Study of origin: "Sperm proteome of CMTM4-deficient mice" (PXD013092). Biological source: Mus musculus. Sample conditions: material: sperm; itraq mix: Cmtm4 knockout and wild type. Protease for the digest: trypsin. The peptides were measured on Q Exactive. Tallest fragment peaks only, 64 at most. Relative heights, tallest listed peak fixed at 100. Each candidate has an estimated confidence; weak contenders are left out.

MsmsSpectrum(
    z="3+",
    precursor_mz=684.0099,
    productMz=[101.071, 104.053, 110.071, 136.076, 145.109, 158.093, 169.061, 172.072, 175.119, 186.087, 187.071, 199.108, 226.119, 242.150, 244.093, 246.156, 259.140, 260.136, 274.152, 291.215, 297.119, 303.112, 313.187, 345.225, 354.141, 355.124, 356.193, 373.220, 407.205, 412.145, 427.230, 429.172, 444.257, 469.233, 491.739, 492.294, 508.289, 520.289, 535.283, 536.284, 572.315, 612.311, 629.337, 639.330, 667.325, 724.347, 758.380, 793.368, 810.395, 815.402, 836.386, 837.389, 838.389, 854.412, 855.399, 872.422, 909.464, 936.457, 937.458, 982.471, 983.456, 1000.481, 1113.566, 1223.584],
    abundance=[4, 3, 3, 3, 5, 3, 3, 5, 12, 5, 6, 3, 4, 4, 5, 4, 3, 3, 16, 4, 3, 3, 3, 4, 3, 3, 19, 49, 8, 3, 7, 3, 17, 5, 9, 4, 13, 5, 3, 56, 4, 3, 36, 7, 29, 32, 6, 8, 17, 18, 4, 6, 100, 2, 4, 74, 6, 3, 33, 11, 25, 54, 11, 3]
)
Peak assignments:
175.12 y(1) +R
444.26 y(4) +APT
572.32 y(5) +Q
629.34 y(6) +G
758.38 y(7) +E
815.40 y(8) +G
872.42 y(9) +G
1000.48 y(10) +Q
1113.57 y(11) +I
274.15 b(1) +[iTRAQ4plex]-E
373.22 b(2) +V
536.28 b(3) +Y
667.33 b(4) +M
724.35 b(5) +G
838.39 b(6) +N
937.46 b(7) +V
158.09 y(1)-NH3
259.14 y(2)-NH3
356.19 y(3)-NH3
427.23 y(4)-NH3
612.31 y(6)-NH3
854.41 y(9)-H2O
855.40 y(9)-NH3
982.47 y(10)-H2O
983.46 y(10)-NH3
491.74 y(10)-H2O 2+
246.16 a(1)
345.23 a(2)
508.29 a(3)
639.33 a(4)
810.40 a(6)
909.46 a(7)
169.06 internal GE-H2O
172.07 internal GN
186.09 internal QG
187.07 internal GE
199.11 internal PT
242.15 internal IQ
244.09 internal GGE
303.11 internal MGN
101.07 immonium Q
104.05 immonium M
136.08 immonium Y
145.11 tag ion
Proposed sequence: [iTRAQ4plex]-EVYMGNVIQGGEGQAPTR (very strong, 99%)
Formula: C84[13C]3H140N25[15N]O29S
Bond coverage: 15 of 17
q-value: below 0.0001
Protein: Acetyl-CoA acetyltransferase, mitochondrial (Acat1, Q8QZT1)
Organism: Mus musculus
Precursor neutral mass: 2049.008 Da